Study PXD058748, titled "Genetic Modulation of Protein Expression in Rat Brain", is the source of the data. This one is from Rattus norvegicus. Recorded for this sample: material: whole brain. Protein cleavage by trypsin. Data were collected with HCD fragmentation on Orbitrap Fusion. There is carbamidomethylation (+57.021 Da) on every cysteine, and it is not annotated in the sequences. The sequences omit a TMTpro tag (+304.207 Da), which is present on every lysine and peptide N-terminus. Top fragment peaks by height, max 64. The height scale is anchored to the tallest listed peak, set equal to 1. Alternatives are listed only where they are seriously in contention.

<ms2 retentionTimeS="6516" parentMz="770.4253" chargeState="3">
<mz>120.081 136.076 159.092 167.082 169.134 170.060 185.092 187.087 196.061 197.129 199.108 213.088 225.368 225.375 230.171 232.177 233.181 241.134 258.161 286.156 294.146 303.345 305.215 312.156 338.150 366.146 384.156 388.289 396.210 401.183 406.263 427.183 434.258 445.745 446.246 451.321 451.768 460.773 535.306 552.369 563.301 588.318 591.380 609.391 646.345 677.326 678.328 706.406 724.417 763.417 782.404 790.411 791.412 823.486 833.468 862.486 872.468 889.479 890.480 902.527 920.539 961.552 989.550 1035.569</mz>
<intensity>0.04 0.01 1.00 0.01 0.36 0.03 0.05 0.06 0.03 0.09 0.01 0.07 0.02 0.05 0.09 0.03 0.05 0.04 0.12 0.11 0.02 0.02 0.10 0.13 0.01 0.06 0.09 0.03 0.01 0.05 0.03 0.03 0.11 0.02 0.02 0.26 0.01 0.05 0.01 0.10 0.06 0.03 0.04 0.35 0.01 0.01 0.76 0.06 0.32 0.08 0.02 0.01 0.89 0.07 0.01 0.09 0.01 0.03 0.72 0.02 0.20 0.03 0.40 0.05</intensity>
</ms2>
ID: EEDLVVWVDPVDGTK, 0.99
PTMs: only the fixed ones
Precursor error: +4.0 ppm
Explained intensity: 88%
Protein match: 3'(2'),5'-bisphosphate nucleotidase 1 (Bpnt1, Q9Z1N4)
Protein positions: 109-123
Observed mass: 2308.254 Da
Peak assignments:
159.092  imm(W)
169.134  internal PV-28
185.092  internal DP-28
197.129  internal PV
213.088  internal DP
258.161  internal VW-28
286.156  internal VW
305.215  whole tag
312.156  internal VDP
401.183  internal WVD
406.263  a1
427.183  internal DPVD
434.258  b1
451.321  y1
451.768  y6-18^2
460.773  y6^2
535.306  a2
552.369  y2
563.301  b2
591.380  y3-18
609.391  y3
678.328  b3
706.406  y4-18
724.417  y4
763.417  a4
791.412  b4
823.486  y5
862.486  a5
872.468  b5-18
890.480  b5
902.527  y6-18
920.539  y6
961.552  a6
989.550  b6
1035.569  y7